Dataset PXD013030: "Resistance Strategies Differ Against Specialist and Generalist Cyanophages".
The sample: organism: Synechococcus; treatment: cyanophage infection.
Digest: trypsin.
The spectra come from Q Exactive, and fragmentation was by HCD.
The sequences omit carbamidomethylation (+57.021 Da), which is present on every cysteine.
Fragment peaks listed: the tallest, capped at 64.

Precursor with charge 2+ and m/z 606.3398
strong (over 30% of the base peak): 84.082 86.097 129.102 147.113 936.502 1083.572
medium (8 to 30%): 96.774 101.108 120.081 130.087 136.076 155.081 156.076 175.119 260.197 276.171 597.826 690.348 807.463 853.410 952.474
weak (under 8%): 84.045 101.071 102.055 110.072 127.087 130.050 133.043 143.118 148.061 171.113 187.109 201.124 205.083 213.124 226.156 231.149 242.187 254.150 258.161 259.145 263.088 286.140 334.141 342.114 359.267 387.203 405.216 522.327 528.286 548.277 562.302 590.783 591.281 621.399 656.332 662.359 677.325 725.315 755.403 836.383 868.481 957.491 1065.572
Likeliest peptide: KFEGEVYVLK
Confidence: confident, 99%
Alternatives: nothing close
PTMs: none
Mass error: +4.3 ppm
Explained intensity: 78%
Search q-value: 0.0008
Specificity: one end was not made by the enzyme
Order taken from the database: G4-E5
Interpreted peaks:
84.05: Imm-E-H2O
84.08: Imm-K-NH3
86.10: Imm-L/I
101.11: a1+
102.06: Imm-E
120.08: Imm-F
129.10: y1-H2O+
130.09: y1-NH3+
136.08: Imm-Y
147.11: y1+
242.19: y2-H2O+
258.16: b2-H2O+
259.15: b2-NH3+
260.20: y2+
276.17: b2+
286.14: internal GEV
334.14: internal FEG
359.27: y3+
387.20: b3-H2O+
405.22: b3+
522.33: y4+
591.28: b5+
597.83: parent-NH3++
621.40: y5+
690.35: b6+
807.46: y7+
836.38: b7-NH3+
853.41: b7+
936.50: y8+
952.47: b8+
1065.57: b9+
1083.57: y9+